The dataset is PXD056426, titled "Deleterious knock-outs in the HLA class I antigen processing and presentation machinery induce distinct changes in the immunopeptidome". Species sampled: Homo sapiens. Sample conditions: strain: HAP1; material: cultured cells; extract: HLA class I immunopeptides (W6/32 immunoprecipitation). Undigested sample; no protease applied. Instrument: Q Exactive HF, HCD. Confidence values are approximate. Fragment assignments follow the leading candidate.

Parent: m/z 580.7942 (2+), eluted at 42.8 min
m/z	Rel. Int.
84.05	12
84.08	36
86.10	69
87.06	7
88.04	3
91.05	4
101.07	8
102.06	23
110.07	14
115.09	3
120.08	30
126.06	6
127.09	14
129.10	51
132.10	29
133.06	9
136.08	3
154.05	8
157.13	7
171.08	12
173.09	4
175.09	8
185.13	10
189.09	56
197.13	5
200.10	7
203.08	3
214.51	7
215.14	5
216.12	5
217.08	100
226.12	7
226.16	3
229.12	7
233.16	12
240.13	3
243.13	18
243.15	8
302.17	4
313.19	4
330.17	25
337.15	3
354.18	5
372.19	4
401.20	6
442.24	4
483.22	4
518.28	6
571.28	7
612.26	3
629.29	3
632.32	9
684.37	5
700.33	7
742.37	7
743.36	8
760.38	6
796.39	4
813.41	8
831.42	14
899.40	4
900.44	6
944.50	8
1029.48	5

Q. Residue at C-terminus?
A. Leucine or isoleucine [L/I].

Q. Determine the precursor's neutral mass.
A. 1159.574 Da, obtained as 2 × (m/z − 1.00728).

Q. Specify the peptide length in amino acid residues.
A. 10 residues long.

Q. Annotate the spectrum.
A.
imm. E-H2O	84.05
imm. K-NH3	84.08
imm. L/I	86.10
imm. N	87.06
imm. Q	101.07
imm. E	102.06
y1	132.10
int LA-CO	157.13
int LA	185.13
a2	189.09
int AQ	200.10
b2	217.08
y2-H2O	243.13
int NK	243.15
a3	302.17
int LAQ	313.19
b3	330.17
int NKE-H2O	354.18
int NKE	372.19
b4	401.20
int AQNK	442.24
y4	518.28
y5	632.32
y6-H2O	742.37
y6-NH3	743.36
y6	760.38
y7-H2O	813.41
y7	831.42
b8	900.44
y8	944.50
b9	1029.48

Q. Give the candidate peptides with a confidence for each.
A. SELAQNKEEL (very high, 99%)

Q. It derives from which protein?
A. Coiled-coil domain-containing protein 86 (CCDC86, Q9H6F5), residues 136 to 145.

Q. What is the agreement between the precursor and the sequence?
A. Computed m/z 580.7933, giving +1.5 ppm error.

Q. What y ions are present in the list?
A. y1, y4, y5, y6, y7 and y8.